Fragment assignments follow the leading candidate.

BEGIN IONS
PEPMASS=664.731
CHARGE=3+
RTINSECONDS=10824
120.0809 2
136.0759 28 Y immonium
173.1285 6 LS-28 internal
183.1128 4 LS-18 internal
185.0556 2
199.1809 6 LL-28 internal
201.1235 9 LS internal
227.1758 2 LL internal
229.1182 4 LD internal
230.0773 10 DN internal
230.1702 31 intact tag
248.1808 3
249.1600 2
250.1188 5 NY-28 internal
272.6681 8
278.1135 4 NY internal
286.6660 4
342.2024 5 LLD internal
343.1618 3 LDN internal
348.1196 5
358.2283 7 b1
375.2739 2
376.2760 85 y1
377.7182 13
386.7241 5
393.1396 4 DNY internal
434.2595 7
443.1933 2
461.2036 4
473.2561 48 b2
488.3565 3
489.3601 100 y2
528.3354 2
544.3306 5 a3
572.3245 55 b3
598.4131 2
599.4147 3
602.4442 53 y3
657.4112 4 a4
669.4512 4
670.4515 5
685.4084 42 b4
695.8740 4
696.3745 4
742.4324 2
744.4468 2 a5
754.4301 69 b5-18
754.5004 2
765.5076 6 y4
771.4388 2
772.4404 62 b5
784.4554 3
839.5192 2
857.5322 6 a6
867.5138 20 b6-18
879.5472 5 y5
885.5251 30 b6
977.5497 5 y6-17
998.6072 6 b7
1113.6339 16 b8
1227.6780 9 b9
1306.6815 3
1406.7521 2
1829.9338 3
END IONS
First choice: [TMT6plex]-QDVLSLLDNYLIK[TMT6plex] (0.99)
Elemental formula: C86[13C]8H156N18[15N]2O26; Calculated mass: 1991.1709 Da; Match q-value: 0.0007; From protein: 14-3-3 protein gamma (YWHAG, P61981); Position in protein: 98-110; Protein's organism: Homo sapiens; Peptide ends: one end was not made by the enzyme; Residues whose order the peaks leave open: none

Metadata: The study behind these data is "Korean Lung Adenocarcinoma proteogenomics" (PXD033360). This sample is of Homo sapiens origin. The sample: material: lung tissue; clinical group: never-smoker lung adenocarcinoma without EGFR or ALK alteration; extract: tryptic peptides, high-pH reversed-phase fraction, global proteome; fraction: 19. The digestion used trypsin. Acquisition: HCD on Q Exactive.